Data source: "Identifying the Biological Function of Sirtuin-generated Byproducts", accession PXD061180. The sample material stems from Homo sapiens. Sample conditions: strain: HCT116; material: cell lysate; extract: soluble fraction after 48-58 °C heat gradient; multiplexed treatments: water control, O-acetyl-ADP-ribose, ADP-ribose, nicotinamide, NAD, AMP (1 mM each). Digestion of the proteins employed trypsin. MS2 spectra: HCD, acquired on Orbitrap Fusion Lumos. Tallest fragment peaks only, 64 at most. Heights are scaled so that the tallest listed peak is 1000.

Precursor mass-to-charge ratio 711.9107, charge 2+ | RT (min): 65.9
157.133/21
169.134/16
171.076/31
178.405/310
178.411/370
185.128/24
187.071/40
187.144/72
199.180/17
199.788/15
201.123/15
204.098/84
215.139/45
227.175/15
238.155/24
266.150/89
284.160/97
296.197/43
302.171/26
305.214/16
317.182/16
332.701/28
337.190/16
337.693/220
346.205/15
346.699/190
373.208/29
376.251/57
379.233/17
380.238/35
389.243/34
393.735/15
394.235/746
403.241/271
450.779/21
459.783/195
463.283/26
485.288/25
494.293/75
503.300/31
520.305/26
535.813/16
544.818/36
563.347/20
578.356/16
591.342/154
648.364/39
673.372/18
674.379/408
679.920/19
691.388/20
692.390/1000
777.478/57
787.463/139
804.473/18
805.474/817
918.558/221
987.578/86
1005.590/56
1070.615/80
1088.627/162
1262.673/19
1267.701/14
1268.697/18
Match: [TMTpro]-ASGATILSTLAN
Confidence: almost certain
Competing matches: none in contention
Elemental formula: C55[13C]7H108N14[15N]2O21; Precursor mass error: +1.3 ppm; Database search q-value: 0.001; Source protein: T-complex protein 1 subunit alpha (TCP1, P17987); Position in protein: 322-333; Observed mass: 1421.807 Da; Cleavage: one end was not made by the enzyme; Residues the ladder does not order: A11-N12
Ion assignments: 157.133 int(LA-28); 185.128 int(LA); 187.071 y(2)-17; 187.144 int(TI-28); 199.180 int(IL-28); 201.123 int(LS); 204.098 y(2); 215.139 int(TI); 227.175 int(IL); 284.160 int(LST-18); 302.171 int(LST); 305.214 intact tag; 317.182 y(3); 373.208 int(STLA); 376.251 b(1); 463.283 b(2); 520.305 b(3); 563.347 a(4); 591.342 b(4); 674.379 b(5)-18; 692.390 b(5); 777.478 a(6); 787.463 b(6)-18; 805.474 b(6); 918.558 b(7); 987.578 b(8)-18; 1005.590 b(8); 1088.627 b(9)-18